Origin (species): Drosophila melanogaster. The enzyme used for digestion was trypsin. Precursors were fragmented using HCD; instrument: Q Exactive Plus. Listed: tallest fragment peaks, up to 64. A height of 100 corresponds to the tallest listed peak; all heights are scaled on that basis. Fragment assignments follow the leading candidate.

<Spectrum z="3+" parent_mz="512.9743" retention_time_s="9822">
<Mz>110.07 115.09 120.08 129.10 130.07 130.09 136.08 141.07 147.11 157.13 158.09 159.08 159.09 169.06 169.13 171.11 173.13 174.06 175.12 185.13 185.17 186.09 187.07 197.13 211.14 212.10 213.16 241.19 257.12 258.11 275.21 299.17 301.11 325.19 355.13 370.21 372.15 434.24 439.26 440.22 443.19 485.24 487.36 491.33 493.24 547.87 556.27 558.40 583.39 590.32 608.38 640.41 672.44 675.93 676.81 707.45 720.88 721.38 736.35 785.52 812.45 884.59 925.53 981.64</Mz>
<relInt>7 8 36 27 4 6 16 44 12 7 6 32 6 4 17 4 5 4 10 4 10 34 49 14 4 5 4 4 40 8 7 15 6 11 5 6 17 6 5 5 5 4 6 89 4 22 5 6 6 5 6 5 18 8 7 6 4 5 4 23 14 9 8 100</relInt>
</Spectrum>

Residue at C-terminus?
K, lysine.

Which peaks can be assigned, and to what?
- 147.11: y_1 +K
- 275.21: y_2 +K
- 487.36: y_4 +LV
- 558.40: y_5 +A
- 672.44: y_6 +N
- 785.52: y_7 +L
- 884.59: y_8 +V
- 981.64: y_9 +P
- 491.33: y_9^2
- 547.87: y_10^2 +L
- 583.39: y_11^2 +A
- 640.41: y_12^2 +N
- 675.93: y_13^2 +A
- 187.07: b_2 +AD
- 258.11: b_3 +A
- 372.15: b_4 +N
- 443.19: b_5 +A
- 556.27: b_6 +L
- 129.10: y_1-H2O
- 130.09: y_1-NH3
- 169.06: b_2-H2O
- 355.13: b_4-NH3
- 159.08: a_2
- 157.13: int. AL-CO
- 158.09: int. AN-CO
- 169.13: int. PV-CO
- 185.13: int. AL
- 185.17: int. VL-CO
- 186.09: int. AN
- 197.13: int. PV
- 211.14: int. LP
- 213.16: int. VL
- 257.12: int. ANA
- 299.17: int. NAL
- 301.11: int. DAN
- 370.21: int. ANAL
- 608.38: int. PVLNAL

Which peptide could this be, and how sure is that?
ADANALPVLNALVKK
Probability correct: 0.99